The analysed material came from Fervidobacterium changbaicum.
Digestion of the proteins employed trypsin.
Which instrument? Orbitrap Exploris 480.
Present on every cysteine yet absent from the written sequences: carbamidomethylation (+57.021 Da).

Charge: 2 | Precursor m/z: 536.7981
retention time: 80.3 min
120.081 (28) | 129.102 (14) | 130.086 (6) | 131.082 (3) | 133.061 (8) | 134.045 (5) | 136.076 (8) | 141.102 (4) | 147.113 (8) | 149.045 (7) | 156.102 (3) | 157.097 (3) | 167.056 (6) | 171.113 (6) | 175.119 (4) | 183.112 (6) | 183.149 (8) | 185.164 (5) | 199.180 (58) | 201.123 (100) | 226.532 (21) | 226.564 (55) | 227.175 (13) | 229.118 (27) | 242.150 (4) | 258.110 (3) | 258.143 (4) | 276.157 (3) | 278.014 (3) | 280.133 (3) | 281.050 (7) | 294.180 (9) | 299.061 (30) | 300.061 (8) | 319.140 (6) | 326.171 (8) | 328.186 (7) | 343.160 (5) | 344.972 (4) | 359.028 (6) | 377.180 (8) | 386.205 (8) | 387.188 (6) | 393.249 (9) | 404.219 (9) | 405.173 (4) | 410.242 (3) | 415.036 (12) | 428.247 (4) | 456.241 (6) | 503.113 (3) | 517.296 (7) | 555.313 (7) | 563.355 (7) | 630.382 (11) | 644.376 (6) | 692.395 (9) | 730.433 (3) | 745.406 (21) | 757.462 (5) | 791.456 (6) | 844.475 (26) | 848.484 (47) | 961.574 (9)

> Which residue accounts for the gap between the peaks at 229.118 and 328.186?
The residue mass of valine (V) is 99.068, which matches the gap of 99.068.

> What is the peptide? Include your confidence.
DIVDLLQEK
Reliability: near certain

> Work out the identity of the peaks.
m/z 129.102: y1-18
m/z 130.086: y1-17
m/z 147.113: y1
m/z 201.123: a2
m/z 229.118: b2
m/z 258.143: y2-18
m/z 276.157: y2
m/z 328.186: b3
m/z 386.205: y3-18
m/z 387.188: y3-17
m/z 517.296: y4
m/z 630.382: y5
m/z 745.406: y6
m/z 844.475: y7

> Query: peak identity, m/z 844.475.
What appears at m/z 844.475 is y7, namely the last 7 residues (VDLLQEK), charge 1+.

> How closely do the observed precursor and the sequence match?
The m/z calculates to 536.7979, so the error is +0.4 ppm.